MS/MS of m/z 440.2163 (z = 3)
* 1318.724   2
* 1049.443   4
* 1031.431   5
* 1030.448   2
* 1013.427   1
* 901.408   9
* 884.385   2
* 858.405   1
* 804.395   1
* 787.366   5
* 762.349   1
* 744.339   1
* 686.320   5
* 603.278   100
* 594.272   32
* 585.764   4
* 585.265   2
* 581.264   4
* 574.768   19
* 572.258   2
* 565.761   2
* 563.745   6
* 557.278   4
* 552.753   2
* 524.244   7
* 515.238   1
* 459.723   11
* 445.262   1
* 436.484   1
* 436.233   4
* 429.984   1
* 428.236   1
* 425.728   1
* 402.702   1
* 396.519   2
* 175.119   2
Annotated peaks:
- y1 +R, 175.12
- y3 +NR, 445.26
- y6 +TEE, 804.40
- y6++, 402.70
- y7++ +N, 459.72
- y8++ +E, 524.24
- y9++ +T, 574.77
- y10++ +G, 603.28
- y3-NH3, 428.24
- y4-NH3, 557.28
- y5-NH3, 686.32
- y6-NH3, 787.37
- y7-NH3, 901.41
- y8-NH3, 1030.45
- y9-H2O++, 565.76
- y10-H2O++, 594.27
Shortlist:
* IGTENTEENRR (prob. 0.99)
Modifications: none
Molecular formula: C51H87N19O22
Monoisotopic mass: 1317.6273 Da
Mass error: -0.2 ppm
Cleavages seen: 7 of 10
Neutral mass: 1317.627 Da
Residues the ladder does not order: T6-E8, N9-R10

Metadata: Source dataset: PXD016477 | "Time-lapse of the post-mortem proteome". The specimen is from Mus musculus. Conditions of this sample: strain: CBB6F1; material: mandible (dentary); genotype: wild type; treatment: post-mortem at 21 °C; time: 24 h post-mortem. enzyme=trypsin. The instrument used was Q Exactive.